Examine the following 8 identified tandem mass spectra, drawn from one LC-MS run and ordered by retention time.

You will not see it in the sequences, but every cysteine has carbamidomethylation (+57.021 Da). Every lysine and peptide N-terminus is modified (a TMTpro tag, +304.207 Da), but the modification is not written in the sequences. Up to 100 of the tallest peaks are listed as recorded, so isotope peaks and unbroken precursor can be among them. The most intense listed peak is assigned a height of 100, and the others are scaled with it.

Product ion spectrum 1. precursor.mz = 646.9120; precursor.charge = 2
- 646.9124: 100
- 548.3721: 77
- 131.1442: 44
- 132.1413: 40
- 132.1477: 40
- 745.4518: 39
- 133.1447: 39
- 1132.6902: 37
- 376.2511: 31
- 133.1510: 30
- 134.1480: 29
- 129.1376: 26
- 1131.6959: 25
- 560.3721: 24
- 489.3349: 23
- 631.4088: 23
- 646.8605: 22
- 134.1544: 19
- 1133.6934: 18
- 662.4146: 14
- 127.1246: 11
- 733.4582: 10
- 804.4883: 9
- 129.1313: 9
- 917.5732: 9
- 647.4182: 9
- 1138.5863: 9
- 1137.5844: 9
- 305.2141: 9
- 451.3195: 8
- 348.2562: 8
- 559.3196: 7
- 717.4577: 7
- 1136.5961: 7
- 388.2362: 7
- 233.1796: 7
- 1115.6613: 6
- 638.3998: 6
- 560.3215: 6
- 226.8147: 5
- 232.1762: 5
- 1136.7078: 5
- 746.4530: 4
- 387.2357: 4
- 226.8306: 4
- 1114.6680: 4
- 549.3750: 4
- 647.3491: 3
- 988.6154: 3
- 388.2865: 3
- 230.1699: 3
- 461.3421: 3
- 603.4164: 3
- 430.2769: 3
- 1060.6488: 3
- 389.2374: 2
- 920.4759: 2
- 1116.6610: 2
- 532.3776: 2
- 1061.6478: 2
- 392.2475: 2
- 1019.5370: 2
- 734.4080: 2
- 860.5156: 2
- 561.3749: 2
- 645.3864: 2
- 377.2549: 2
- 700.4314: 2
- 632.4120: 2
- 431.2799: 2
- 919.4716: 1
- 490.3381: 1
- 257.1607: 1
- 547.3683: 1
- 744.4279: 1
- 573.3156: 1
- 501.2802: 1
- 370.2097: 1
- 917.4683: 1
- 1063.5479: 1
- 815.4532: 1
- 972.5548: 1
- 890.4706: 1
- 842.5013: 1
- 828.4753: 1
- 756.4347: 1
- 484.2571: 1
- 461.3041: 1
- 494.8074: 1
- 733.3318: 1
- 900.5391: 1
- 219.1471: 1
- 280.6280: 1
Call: ALAANPK - very high, 99%
Annotation:
* 127.1246 = reporter ion
* 129.1313 = reporter ion
* 129.1376 = reporter ion
* 131.1442 = reporter ion
* 132.1413 = reporter ion
* 132.1477 = reporter ion
* 133.1447 = reporter ion
* 133.1510 = reporter ion
* 134.1480 = reporter ion
* 134.1544 = reporter ion
* 305.2141 = cleaved tag
* 348.2562 = a_1
* 370.2097 = int LAAN
* 376.2511 = b_1
* 377.2549 = b_1 13C
* 451.3195 = y_1
* 461.3421 = a_2
* 489.3349 = b_2
* 490.3381 = b_2 13C
* 532.3776 = a_3
* 548.3721 = y_2
* 549.3750 = y_2 13C
* 560.3721 = b_3
* 561.3749 = b_3 13C
* 603.4164 = a_4
* 631.4088 = b_4
* 632.4120 = b_4 13C
* 638.3998 = prec-NH3++
* 646.9124 = prec++
* 647.4182 = prec++ 13C
* 662.4146 = y_3
* 717.4577 = a_5
* 733.4582 = y_4
* 745.4518 = b_5
* 746.4530 = b_5 13C
* 804.4883 = y_5
* 842.5013 = b_6
* 900.5391 = y_6-NH3
* 917.5732 = y_6

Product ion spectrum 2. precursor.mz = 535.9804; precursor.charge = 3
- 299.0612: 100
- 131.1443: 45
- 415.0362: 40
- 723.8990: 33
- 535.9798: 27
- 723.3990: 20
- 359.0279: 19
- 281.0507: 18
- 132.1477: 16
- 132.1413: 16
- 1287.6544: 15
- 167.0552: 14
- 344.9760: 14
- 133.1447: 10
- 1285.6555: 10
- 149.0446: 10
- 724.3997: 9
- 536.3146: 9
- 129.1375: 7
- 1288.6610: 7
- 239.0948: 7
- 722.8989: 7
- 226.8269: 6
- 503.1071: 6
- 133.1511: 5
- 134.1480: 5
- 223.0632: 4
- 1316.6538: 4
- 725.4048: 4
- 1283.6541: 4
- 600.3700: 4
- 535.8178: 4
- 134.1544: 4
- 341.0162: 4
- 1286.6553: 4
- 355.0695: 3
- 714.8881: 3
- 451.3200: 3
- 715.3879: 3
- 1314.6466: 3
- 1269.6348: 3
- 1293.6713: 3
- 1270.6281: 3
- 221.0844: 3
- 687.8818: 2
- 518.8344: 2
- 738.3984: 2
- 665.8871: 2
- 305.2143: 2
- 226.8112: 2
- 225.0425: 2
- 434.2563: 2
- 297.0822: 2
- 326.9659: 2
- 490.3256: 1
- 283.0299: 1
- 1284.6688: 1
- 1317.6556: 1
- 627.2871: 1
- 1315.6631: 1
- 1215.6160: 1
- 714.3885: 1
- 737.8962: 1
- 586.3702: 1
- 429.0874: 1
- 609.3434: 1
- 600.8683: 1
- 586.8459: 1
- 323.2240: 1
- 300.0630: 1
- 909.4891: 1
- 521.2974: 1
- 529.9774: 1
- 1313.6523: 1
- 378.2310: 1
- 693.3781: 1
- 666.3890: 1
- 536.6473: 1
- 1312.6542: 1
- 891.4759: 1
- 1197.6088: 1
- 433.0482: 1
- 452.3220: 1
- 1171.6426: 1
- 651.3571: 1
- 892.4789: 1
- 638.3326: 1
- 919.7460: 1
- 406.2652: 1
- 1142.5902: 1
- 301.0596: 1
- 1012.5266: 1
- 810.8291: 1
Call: ELKGYMTR - high, 90%
Annotation:
* 129.1375 = reporter ion
* 131.1443 = reporter ion
* 132.1413 = reporter ion
* 132.1477 = reporter ion
* 133.1447 = reporter ion
* 133.1511 = reporter ion
* 134.1480 = reporter ion
* 134.1544 = reporter ion
* 305.2143 = cleaved tag
* 406.2652 = a_1
* 434.2563 = b_1
* 490.3256 = b_3++
* 518.8344 = b_4++
* 521.2974 = y_6-H2O++
* 529.9774 = prec-H2O+++
* 535.9798 = prec+++
* 536.3146 = prec+++ 13C
* 536.6473 = prec+++ 13C2
* 586.8459 = y_7++
* 600.3700 = b_5++
* 600.8683 = b_5++ 13C
* 627.2871 = y_5
* 665.8871 = b_6++
* 666.3890 = b_6++ 13C

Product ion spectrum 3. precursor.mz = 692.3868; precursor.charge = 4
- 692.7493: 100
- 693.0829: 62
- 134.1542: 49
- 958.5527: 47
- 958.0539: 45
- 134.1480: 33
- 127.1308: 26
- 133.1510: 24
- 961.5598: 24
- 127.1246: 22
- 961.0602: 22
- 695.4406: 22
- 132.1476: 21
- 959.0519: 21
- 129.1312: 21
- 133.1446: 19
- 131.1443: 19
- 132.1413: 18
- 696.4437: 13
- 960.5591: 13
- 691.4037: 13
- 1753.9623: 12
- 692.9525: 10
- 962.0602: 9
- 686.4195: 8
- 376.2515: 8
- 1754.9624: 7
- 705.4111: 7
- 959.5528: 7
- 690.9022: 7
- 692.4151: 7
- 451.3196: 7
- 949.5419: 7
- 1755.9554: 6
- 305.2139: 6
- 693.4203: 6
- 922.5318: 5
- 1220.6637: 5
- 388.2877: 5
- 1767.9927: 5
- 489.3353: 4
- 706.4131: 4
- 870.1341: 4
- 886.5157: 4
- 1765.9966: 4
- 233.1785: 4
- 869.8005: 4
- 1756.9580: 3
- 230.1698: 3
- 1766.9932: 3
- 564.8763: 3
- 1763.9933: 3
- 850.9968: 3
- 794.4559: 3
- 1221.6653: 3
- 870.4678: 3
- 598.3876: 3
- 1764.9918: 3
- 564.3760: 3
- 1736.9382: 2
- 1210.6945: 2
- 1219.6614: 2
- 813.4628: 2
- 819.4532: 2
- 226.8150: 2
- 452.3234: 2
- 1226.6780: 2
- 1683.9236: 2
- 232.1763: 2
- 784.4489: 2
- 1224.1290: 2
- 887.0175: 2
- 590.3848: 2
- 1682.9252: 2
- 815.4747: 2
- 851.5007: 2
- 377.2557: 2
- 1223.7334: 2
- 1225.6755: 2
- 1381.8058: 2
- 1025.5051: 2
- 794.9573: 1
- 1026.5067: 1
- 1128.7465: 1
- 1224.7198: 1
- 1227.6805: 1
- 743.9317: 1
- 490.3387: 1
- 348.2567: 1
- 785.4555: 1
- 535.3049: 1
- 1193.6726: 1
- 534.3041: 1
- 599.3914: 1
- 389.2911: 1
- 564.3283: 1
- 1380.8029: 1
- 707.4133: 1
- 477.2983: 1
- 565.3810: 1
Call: ATSTSGDTLFQKHEGFK - high, 90%
Annotation:
* 127.1246 = reporter ion
* 127.1308 = reporter ion
* 129.1312 = reporter ion
* 131.1443 = reporter ion
* 132.1413 = reporter ion
* 132.1476 = reporter ion
* 133.1446 = reporter ion
* 133.1510 = reporter ion
* 134.1480 = reporter ion
* 134.1542 = reporter ion
* 305.2139 = cleaved tag
* 348.2567 = a_1
* 376.2515 = b_1
* 377.2557 = b_1 13C
* 451.3196 = y_1
* 452.3234 = y_1 13C
* 477.2983 = b_2
* 564.3283 = b_3
* 598.3876 = y_2
* 599.3914 = y_2 13C
* 784.4489 = y_4
* 785.4555 = y_4 13C
* 1025.5051 = b_8
* 1026.5067 = b_8 13C
Probably mixed in: ALTDNEKPFK (3+, m/z 692.42): b_2 489.3353, b_3 590.3848, y_3 695.4406, b_4 705.4111, b_5 819.4532, b_7 1380.8029

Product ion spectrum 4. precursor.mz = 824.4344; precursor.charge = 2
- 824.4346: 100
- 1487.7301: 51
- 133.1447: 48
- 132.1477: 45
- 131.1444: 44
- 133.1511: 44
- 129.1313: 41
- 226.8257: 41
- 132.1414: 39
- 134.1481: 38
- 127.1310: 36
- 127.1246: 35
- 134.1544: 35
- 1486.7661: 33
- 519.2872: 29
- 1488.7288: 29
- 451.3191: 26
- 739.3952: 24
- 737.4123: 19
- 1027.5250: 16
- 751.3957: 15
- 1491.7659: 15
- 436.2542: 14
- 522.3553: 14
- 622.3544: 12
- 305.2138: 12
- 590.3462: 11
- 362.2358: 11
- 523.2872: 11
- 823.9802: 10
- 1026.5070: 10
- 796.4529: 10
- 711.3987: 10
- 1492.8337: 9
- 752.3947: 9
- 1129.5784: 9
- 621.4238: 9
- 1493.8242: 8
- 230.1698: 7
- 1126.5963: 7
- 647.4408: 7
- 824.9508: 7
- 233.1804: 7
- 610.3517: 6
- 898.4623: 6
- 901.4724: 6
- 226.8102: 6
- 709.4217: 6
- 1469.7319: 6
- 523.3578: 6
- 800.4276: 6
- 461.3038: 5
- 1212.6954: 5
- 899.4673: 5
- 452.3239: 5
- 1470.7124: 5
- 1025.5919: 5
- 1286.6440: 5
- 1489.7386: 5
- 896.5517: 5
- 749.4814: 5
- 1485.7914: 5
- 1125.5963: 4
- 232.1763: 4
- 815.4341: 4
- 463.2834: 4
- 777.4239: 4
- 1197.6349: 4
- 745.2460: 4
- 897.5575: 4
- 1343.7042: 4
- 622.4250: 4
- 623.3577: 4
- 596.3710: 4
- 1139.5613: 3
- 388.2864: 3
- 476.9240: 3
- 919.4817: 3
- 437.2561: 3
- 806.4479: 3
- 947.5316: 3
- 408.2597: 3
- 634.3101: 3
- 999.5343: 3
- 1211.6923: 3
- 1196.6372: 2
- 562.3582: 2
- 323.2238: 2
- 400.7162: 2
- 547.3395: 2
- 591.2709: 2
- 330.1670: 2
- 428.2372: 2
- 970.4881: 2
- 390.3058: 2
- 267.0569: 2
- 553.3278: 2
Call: GFGYATLDISSGR - high, 90%
Annotation:
* 127.1246 = reporter ion
* 127.1310 = reporter ion
* 129.1313 = reporter ion
* 131.1444 = reporter ion
* 132.1414 = reporter ion
* 132.1477 = reporter ion
* 133.1447 = reporter ion
* 133.1511 = reporter ion
* 134.1481 = reporter ion
* 134.1544 = reporter ion
* 305.2138 = cleaved tag
* 362.2358 = b_1
* 519.2872 = y_5
* 634.3101 = y_6
* 800.4276 = b_5
* 815.4341 = prec-H2O++
* 824.4346 = prec++
* 901.4724 = b_6
* 919.4817 = y_9
* 1129.5784 = b_8
* 1139.5613 = y_11
* 1286.6440 = y_12
Probably mixed in: MSVEFQVAK (2+, m/z 823.97): y_1 451.3191, y_2 522.3553, b_2 523.2872, y_3 621.4238, b_3 622.3544, y_4 749.4814, b_4 751.3957, y_5 896.5517, b_5 898.4623, y_6 1025.5919, b_7 1125.5963, y_8 1211.6923

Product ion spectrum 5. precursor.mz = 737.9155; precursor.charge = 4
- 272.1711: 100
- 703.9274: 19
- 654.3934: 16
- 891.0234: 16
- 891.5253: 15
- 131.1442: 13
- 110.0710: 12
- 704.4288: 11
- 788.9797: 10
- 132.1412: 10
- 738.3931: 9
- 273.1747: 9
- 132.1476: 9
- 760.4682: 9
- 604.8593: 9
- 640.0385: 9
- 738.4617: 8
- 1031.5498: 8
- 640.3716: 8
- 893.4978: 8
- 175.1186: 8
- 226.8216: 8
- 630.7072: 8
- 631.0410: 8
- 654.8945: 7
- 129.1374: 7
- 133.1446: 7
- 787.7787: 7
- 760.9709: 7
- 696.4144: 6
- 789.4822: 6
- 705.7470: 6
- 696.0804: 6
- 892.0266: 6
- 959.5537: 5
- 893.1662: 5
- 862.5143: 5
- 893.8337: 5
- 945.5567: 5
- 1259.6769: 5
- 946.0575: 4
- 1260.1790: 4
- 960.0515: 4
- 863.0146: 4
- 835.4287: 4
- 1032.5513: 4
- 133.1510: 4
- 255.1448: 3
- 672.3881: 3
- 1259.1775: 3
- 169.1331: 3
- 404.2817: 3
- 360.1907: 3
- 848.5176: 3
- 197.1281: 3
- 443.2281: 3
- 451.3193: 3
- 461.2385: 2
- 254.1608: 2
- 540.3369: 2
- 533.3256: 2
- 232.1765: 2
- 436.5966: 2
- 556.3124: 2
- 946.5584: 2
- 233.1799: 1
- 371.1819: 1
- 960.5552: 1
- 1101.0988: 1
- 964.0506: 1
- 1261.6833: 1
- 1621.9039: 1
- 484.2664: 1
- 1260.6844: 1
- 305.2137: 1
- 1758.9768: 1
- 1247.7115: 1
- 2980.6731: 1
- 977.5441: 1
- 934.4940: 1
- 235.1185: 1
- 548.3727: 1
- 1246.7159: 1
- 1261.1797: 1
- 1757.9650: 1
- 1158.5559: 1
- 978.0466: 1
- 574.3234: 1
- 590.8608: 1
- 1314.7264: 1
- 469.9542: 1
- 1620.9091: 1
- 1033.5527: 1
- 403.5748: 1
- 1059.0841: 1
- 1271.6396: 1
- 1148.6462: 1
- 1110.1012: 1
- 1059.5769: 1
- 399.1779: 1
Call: VENKEVVIGFGHPVYTIADPR - very high, 99%
Annotation:
* 110.0710 = H immonium
* 129.1374 = reporter ion
* 131.1442 = reporter ion
* 132.1412 = reporter ion
* 132.1476 = reporter ion
* 133.1446 = reporter ion
* 133.1510 = reporter ion
* 169.1331 = int PV-CO
* 175.1186 = y_1
* 197.1281 = int PV
* 235.1185 = int HP
* 254.1608 = y_2-H2O
* 255.1448 = y_2-NH3
* 272.1711 = y_2
* 273.1747 = y_2 13C
* 305.2137 = cleaved tag
* 360.1907 = int PVY
* 399.1779 = int GFGH
* 404.2817 = b_1
* 461.2385 = int PVYT
* 533.3256 = b_2
* 540.3369 = b_4++
* 574.3234 = int PVYTI
* 604.8593 = b_5++
* 640.0385 = b_12+++
* 640.3716 = b_12+++ 13C
* 654.3934 = b_6++
* 654.8945 = b_6++ 13C
* 672.3881 = b_13+++
* 703.9274 = b_7++
* 704.4288 = b_7++ 13C
* 760.4682 = b_8++
* 760.9709 = b_8++ 13C
* 788.9797 = b_9++
* 789.4822 = b_9++ 13C
* 835.4287 = y_7
* 862.5143 = b_10++
* 863.0146 = b_10++ 13C
* 891.0234 = b_11++
* 891.5253 = b_11++ 13C
* 892.0266 = b_11++ 13C2
* 893.1662 = b_19+++
* 893.4978 = b_19+++ 13C
* 893.8337 = b_19+++ 13C2
* 934.4940 = y_8
* 959.5537 = b_12++
* 960.0515 = b_12++ 13C
* 960.5552 = b_12++ 13C2
* 1031.5498 = y_9
* 1032.5513 = y_9 13C
* 1033.5527 = y_9 13C2

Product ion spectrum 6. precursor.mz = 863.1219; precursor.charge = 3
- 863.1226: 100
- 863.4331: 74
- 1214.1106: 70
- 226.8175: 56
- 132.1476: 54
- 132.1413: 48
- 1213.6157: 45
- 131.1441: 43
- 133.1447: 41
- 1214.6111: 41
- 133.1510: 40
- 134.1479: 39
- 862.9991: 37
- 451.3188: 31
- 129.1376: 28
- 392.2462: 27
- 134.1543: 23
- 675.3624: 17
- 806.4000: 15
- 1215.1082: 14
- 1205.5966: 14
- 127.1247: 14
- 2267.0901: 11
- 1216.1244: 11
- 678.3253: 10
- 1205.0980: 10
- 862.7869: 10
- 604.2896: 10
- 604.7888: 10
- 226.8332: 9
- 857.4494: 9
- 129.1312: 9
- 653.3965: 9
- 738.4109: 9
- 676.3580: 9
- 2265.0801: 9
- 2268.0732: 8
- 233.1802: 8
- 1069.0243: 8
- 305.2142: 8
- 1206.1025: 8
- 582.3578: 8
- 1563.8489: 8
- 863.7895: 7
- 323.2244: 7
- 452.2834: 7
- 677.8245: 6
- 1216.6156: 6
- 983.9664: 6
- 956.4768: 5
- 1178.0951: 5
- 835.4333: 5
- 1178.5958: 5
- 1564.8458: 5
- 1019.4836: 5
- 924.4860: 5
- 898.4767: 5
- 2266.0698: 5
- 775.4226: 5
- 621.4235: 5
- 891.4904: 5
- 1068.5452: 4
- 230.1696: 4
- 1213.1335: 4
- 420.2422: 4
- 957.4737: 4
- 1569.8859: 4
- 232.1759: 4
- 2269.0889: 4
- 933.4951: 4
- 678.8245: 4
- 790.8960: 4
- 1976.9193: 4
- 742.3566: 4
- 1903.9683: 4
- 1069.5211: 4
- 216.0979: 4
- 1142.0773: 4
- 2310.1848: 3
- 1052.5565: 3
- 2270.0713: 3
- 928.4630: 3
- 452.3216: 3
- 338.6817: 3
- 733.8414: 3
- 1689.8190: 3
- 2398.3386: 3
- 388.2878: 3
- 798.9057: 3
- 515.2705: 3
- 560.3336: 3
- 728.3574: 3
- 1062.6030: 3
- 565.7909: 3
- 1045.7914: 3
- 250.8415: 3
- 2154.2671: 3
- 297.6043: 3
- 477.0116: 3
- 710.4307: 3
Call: FNTAWQWGEREEQAVK - very high, 99%
Annotation:
* 127.1247 = reporter ion
* 129.1312 = reporter ion
* 129.1376 = reporter ion
* 131.1441 = reporter ion
* 132.1413 = reporter ion
* 132.1476 = reporter ion
* 133.1447 = reporter ion
* 133.1510 = reporter ion
* 134.1479 = reporter ion
* 134.1543 = reporter ion
* 305.2142 = cleaved tag
* 451.3188 = y_1
* 452.2834 = b_1
* 452.3216 = y_1 13C
* 621.4235 = y_3
* 675.3624 = y_9++
* 738.4109 = b_4
* 790.8960 = b_10++
* 857.4494 = prec-NH3+++
* 863.1226 = prec+++
* 924.4860 = b_5
* 983.9664 = b_13++
* 1019.4836 = b_14++
* 1052.5565 = b_6
* 1068.5452 = y_15++
* 1069.0243 = b_15++
* 1069.5211 = b_15++ 13C
* 1903.9683 = y_13-NH3

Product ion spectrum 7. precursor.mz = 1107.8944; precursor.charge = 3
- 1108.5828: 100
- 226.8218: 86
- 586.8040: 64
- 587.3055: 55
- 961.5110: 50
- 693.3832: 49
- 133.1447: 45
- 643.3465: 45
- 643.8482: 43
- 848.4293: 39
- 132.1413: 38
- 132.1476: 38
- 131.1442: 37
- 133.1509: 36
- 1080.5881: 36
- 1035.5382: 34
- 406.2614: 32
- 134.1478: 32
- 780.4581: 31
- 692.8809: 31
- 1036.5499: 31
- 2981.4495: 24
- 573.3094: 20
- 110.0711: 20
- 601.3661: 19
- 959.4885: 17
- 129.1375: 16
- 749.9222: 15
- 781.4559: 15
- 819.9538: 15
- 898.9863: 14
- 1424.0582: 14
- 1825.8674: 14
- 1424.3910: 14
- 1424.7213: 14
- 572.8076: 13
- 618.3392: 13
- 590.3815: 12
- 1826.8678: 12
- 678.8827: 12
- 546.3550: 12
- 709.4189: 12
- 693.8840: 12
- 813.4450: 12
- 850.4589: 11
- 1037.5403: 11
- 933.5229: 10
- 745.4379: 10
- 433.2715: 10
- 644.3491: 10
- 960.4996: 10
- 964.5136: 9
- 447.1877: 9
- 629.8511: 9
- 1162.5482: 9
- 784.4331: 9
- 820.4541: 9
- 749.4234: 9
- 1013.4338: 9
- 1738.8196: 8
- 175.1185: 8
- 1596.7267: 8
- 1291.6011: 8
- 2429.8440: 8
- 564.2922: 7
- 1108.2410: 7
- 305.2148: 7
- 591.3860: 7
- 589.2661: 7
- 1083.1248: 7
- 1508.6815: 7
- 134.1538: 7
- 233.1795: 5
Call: TAIMENAHLVLSAASFAESDGTVINNEGR - high, 90%
Annotation:
* 110.0711 = H immonium
* 129.1375 = reporter ion
* 131.1442 = reporter ion
* 132.1413 = reporter ion
* 132.1476 = reporter ion
* 133.1447 = reporter ion
* 133.1509 = reporter ion
* 134.1478 = reporter ion
* 134.1538 = reporter ion
* 175.1185 = y_1
* 305.2148 = cleaved tag
* 406.2614 = b_1
* 586.8040 = b_8++
* 587.3055 = b_8++ 13C
* 589.2661 = y_5
* 590.3815 = b_3
* 591.3860 = b_3 13C
* 643.3465 = b_9++
* 643.8482 = b_9++ 13C
* 644.3491 = b_9++ 13C2
* 692.8809 = b_10++
* 693.3832 = b_10++ 13C
* 693.8840 = b_10++ 13C2
* 749.4234 = b_11++
* 749.9222 = b_11++ 13C
* 850.4589 = b_5
* 898.9863 = b_15-NH3++
* 959.4885 = y_9
* 960.4996 = y_9 13C
* 964.5136 = b_6
* 1035.5382 = b_7
* 1036.5499 = b_7 13C
* 1508.6815 = y_14

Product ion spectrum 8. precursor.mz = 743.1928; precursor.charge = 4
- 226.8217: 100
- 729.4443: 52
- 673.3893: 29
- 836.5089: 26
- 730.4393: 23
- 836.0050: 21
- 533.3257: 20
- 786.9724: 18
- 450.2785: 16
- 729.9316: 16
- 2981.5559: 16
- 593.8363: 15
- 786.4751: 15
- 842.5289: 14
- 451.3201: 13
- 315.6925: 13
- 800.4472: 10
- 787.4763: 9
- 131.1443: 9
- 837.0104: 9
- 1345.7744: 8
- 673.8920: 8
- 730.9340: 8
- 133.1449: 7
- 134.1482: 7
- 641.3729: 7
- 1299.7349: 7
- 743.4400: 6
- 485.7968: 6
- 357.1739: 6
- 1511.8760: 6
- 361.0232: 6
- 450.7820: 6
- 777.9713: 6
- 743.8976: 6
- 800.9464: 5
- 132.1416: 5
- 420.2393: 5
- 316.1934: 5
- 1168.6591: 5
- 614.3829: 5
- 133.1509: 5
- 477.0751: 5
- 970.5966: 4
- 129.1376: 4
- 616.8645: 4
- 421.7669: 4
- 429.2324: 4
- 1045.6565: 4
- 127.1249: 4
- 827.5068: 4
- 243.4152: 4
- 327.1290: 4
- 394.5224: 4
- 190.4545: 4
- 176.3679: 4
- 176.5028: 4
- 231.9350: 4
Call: DLPVLGADTIVILNGEVLEKPR - high, 90%
Annotation:
* 127.1249 = reporter ion
* 129.1376 = reporter ion
* 131.1443 = reporter ion
* 132.1416 = reporter ion
* 133.1449 = reporter ion
* 133.1509 = reporter ion
* 134.1482 = reporter ion
* 357.1739 = int LGAD
* 420.2393 = b_1
* 429.2324 = int DTIV
* 533.3257 = b_2
* 673.3893 = y_9++
* 673.8920 = y_9++ 13C
* 729.4443 = b_4
* 729.9316 = y_10++
* 730.4393 = y_10++ 13C
* 777.9713 = y_11-NH3++
* 786.4751 = y_11++
* 786.9724 = y_11++ 13C
* 787.4763 = y_11++ 13C2
* 827.5068 = y_12-NH3++
* 836.0050 = y_12++
* 836.5089 = y_12++ 13C
* 837.0104 = y_12++ 13C2
* 842.5289 = b_5
* 970.5966 = b_7
* 1045.6565 = y_6
* 1168.6591 = b_9-H2O
* 1299.7349 = b_10
* 1345.7744 = y_9
* 1511.8760 = b_12

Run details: Proteolysis was carried out with trypsin. Acquisition was done on Orbitrap Fusion Lumos.